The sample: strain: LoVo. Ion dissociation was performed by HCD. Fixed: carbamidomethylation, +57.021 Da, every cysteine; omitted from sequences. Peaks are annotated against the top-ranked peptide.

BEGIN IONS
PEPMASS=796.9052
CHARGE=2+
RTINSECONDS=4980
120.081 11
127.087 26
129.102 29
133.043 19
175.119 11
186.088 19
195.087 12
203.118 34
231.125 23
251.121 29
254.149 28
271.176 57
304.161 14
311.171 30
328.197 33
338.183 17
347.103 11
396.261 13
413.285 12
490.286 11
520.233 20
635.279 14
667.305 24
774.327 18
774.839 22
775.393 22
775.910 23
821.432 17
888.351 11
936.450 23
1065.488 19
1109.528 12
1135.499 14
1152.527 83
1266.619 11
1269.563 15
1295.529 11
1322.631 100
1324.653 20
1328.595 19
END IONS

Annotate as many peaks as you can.
mz,ion
490.286,y4
936.450,y8
1065.488,y9
1152.527,y10
1322.631,y12
271.176,b2
328.197,b3
667.305,b12++
129.102,y1-H2O
1135.499,y10-NH3
254.149,b2-NH3
311.171,b3-NH3

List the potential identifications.
- [Carbamyl]-VKGLSEDTTEETLK 98%